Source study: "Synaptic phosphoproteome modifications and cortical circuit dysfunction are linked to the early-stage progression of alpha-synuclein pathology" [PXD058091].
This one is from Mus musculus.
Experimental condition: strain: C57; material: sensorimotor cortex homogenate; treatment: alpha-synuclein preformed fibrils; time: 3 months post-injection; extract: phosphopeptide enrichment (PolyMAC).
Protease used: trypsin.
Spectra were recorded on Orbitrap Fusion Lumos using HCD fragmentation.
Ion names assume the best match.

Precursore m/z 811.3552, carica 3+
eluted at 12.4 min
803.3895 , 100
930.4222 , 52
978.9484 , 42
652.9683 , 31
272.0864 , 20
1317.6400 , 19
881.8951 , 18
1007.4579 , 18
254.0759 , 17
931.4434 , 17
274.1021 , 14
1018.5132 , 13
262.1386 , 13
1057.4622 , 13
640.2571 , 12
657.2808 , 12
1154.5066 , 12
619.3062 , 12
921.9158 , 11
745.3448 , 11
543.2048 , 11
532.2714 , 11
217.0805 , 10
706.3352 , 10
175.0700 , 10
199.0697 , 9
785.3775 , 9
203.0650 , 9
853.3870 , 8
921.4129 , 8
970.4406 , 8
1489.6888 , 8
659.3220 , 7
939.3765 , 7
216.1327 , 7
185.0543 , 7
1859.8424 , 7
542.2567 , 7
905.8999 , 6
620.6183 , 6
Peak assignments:
175.07 a2
185.05 b2-H2O
199.07 internal SE-H2O
203.07 b2
216.13 internal SK
217.08 internal SE
262.14 y2
272.09 b3-H2O
274.10 internal SEG
532.27 y6
543.20 internal PGSEGD
619.31 y7
659.32 y15^2
706.34 y8
745.34 y17^2
785.38 y9-H2O
803.39 y9
853.39 y19^2
881.90 y20^2
921.41 y21-H2O^2
921.92 y21-NH3^2
930.42 y21^2
970.44 y22-NH3^2
978.95 y22^2
1007.46 y23^2
1018.51 y11
1317.64 y15
1489.69 y17
1859.84 y21
Possible identities:
1. DSSEGPPGSEGDGGGQSKPSSGGGVDK (high, 99%)
Calculated mass: 2431.0371 Da | Precursor error: +2.7 ppm | Intensity explained: 77% | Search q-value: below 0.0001 | From protein: SNF-related serine/threonine-protein kinase (Snrk, Q8VDU5) | Residues the ladder does not order: D1-S2, S3-E4, S9-E10, G11-D12, G13-Q16, S17-K18, G22-V25, D26-K27